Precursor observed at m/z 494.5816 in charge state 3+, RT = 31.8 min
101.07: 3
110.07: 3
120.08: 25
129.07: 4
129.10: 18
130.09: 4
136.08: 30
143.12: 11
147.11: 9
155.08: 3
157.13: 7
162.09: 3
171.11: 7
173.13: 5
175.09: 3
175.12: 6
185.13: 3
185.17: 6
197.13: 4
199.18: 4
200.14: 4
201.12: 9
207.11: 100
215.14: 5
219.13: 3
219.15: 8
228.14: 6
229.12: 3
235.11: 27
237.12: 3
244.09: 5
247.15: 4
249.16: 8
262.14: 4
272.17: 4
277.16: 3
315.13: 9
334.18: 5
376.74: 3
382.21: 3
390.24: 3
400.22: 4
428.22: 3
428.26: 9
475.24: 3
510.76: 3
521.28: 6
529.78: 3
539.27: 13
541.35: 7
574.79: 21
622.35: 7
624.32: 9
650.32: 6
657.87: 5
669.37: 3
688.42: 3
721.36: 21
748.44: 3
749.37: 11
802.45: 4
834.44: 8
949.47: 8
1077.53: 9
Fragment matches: 147.11: y1 | 262.14: y2 | 390.24: y3 | 521.28: y4 | 650.32: y5 | 721.36: y6 | 834.44: y7 | 949.47: y8 | 475.24: y8++ | 510.76: y9++ | 1077.53: y10 | 539.27: y10++ | 574.79: y11++ | 624.32: y12++ | 235.11: b2 | 334.18: b3 | 129.10: y1-H2O | 130.09: y1-NH3 | 207.11: a2 | 101.07: AG-CO internal | 129.07: AG internal | 143.12: VA-CO internal | 157.13: IA-CO internal | 171.11: VA internal | 185.13: IA internal | 201.12: DI-CO internal | 219.15: FV-CO internal | 228.14: VAG internal | 229.12: DI internal | 244.09: GAD internal | 247.15: FV internal | 315.13: AGAD internal | 120.08: immonium F
Best match: SFVAGADIAEMKDK (confident)
Error: -0.1 ppm
Share of listed intensity explained: 70%
Bonds covered: 12 of 13
Order not shown by the fragments: S1-F2

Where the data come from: Experimental condition: organism: mouse cecal microbiota; treatment: 100% U-13C glucose labelling; medium: deoxygenated M9 medium with 0.3 g/L sodium thioglycolate; setting: anaerobic incubation. The digestion used trypsin. The spectra come from Orbitrap Fusion Lumos, and fragmentation was by HCD.